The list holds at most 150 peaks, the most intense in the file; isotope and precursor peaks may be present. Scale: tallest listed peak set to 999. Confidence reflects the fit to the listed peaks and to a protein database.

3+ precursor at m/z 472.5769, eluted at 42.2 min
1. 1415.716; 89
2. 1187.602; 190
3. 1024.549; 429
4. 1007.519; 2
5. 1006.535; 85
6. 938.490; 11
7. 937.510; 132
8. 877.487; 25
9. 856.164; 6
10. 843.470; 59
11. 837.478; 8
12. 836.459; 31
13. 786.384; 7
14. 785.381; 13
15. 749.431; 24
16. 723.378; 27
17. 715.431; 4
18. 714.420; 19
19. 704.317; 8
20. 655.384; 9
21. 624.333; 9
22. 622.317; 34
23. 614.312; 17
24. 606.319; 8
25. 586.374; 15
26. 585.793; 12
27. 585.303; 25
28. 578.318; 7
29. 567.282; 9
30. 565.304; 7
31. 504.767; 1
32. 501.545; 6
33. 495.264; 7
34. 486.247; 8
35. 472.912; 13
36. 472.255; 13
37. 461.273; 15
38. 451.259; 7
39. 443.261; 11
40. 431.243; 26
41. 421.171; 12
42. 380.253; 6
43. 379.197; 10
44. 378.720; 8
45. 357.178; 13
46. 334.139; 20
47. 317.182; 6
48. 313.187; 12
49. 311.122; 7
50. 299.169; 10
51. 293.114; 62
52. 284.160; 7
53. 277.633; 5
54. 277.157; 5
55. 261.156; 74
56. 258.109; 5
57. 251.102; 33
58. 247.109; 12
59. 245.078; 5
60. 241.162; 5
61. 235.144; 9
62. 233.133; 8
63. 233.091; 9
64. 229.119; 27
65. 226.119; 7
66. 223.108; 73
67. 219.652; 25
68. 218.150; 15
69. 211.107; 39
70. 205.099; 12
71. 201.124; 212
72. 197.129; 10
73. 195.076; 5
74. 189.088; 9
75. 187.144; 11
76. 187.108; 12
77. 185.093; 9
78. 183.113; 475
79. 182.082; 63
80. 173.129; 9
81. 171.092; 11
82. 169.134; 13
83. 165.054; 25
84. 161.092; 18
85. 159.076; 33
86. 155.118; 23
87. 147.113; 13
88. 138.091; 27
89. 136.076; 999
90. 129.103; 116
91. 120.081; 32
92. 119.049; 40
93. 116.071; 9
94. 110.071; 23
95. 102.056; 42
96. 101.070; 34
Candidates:
* EVYSTIRKQEY, 0.99
Precursor mass error: -0.3 ppm
Bonds covered: 8 of 10
From protein: Semaphorin-7A (SEMA7A, O75326)
Species: Homo sapiens
Fragment ions:
- Q immonium, 101.070
- a1, 102.056
- Y immonium, 136.076
- int ST-CO, 161.092
- y1, 182.082
- int ST, 189.088
- a2, 201.124
- b2-H2O, 211.107
- int YS-CO, 223.108
- b2, 229.119
- int YS-H2O, 233.091
- int YS, 251.102
- int QE, 258.109
- y2-H2O, 293.114
- y2, 311.122
- y3-H2O, 421.171
- y4, 567.282
- y9-H2O²⁺, 585.303
- y9-NH3²⁺, 585.793
- y5, 723.378
- y6, 836.459
- y7, 937.510
- y8-H2O, 1006.535
- y8-NH3, 1007.519
- y8, 1024.549
- y9, 1187.602
- prec, 1415.716

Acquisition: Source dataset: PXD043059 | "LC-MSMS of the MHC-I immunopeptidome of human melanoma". Taxon: Homo sapiens. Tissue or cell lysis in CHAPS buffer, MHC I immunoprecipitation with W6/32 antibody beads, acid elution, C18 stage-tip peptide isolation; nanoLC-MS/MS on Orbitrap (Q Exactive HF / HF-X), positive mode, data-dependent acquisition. Sample details: extract: MHC class I immunoprecipitated peptides. No protease was used to prepare these peptides.